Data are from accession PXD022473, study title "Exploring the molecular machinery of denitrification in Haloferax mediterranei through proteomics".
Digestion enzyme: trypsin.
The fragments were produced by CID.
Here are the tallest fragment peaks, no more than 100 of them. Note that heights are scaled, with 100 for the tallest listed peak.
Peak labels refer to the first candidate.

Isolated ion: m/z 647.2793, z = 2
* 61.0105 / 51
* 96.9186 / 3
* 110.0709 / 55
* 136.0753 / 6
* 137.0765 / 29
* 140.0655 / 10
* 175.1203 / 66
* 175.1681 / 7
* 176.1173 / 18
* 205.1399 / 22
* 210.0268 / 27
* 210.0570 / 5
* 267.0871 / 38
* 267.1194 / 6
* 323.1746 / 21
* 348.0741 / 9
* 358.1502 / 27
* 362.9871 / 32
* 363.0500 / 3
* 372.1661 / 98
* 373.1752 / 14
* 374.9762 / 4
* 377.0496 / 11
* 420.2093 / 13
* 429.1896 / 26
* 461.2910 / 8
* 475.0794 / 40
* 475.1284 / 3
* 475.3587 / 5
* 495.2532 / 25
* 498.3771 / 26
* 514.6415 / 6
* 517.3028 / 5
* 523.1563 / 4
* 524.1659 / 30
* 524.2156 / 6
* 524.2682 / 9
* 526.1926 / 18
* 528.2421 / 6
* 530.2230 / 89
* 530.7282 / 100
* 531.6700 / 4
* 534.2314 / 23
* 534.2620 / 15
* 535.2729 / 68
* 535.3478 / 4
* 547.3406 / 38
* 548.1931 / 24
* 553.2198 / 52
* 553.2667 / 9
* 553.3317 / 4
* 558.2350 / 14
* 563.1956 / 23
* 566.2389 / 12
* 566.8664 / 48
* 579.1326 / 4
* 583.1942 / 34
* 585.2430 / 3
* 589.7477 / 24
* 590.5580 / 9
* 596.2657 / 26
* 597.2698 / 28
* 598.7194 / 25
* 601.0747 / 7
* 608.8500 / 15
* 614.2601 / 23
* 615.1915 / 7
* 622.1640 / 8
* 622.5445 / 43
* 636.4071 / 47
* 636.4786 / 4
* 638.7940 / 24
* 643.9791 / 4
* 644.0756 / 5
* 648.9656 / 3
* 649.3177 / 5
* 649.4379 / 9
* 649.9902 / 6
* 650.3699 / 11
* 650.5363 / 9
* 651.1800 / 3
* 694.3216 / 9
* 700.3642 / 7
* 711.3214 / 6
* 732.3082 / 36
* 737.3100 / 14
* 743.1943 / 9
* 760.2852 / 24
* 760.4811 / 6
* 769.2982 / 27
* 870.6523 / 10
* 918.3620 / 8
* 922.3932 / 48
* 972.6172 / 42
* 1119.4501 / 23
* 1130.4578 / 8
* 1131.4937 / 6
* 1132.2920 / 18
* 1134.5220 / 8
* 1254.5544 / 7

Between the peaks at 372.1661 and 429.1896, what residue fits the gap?
Between the peaks lies a gap of 57.0235, matching glycine (G), for which the residue mass is 57.0215.

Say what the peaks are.
175.1203 y(1), 534.2620 y(4), 922.3932 y(8), 530.2230 y(9)²⁺, 372.1661 b(3), 429.1896 b(4), 558.2350 b(5), 760.2852 b(7), 1119.4501 b(10), 110.0709 H immonium, 136.0753 Y immonium, 530.7282 y(9)²⁺ M+1

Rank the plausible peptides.
#1 YAHGESDPFDR [near certain]